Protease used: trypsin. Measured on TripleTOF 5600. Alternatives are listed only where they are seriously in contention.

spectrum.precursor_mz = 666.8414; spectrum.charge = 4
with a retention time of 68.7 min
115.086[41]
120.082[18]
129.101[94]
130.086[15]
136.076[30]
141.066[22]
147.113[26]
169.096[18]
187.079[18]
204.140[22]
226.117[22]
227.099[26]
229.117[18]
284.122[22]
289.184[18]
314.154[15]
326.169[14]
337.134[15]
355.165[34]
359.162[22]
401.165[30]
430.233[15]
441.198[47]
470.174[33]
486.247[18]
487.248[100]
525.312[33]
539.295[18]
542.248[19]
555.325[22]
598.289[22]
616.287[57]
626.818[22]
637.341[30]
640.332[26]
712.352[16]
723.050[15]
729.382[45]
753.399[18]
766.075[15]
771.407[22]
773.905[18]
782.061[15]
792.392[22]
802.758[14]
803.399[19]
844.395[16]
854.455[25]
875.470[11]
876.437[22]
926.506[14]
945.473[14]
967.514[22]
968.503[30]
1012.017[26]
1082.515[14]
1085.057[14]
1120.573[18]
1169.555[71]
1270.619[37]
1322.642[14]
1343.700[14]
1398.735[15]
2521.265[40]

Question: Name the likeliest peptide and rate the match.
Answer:
#1 ADVDIKGPEIDIKTPDLDIEGPEGK (confidence 0.99)

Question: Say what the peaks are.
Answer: 147.113: y1; 430.233: y4; 487.248: y5; 616.287: y6; 729.382: y7; 844.395: y8; 1169.555: y11; 1270.619: y12; 1398.735: y13; 1012.017: y19^2; 401.165: b4; 854.455: b16^2; 968.503: b18^2; 129.101: y1-18; 130.086: y1-17; 598.289: y6-18; 712.352: y7-17; 626.818: y12-18^2; 284.122: internal GPE; 326.169: internal PDL; 441.198: internal PDLD

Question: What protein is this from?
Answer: LOW QUALITY PROTEIN: neuroblast differentiation-associated protein AHNAK-like (LOC109077176, A0A9R0ADB4), residues 3924 to 3948; the same sequence is also encoded elsewhere (other genes: 5).

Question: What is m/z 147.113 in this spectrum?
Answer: m/z: 147.113 | Ion: y1 | Description: the last residue (K), charge 1+

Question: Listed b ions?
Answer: b4, b16 and b18.